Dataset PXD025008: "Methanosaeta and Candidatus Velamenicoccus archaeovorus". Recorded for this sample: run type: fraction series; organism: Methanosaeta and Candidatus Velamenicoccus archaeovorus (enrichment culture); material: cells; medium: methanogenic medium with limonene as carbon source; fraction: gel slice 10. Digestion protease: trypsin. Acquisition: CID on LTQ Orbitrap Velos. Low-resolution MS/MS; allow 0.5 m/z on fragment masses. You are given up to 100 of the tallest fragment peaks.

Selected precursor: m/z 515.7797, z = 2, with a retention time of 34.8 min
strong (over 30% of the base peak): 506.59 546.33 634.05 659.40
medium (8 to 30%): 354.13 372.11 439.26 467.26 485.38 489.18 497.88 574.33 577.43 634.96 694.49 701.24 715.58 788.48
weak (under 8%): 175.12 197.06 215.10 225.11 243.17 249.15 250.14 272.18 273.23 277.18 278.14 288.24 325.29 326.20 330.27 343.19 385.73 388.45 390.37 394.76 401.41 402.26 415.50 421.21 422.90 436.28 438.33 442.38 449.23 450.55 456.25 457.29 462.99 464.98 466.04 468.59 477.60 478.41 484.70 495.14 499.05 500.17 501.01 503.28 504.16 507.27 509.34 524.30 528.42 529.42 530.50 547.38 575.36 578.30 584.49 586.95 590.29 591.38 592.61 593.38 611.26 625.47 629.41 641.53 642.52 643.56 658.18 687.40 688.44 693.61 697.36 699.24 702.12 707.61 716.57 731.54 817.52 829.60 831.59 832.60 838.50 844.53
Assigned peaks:
mz,ion
288.24,y2
402.26,y3
489.18,y4
546.33,y5
659.40,y6
788.48,y7
243.17,b2
372.11,b3
485.38,b4
225.11,b2-H2O
354.13,b3-H2O
467.26,b4-H2O
524.30,b5-H2O
611.26,b6-H2O
838.50,b8-H2O
215.10,a2
506.59,prec-H2O^2+
547.38,y5 M+1
Ranking:
1. EIEIGSNLR - 99%
Precursor mass error: -0.6 ppm
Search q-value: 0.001
Observed mass: 1029.545 Da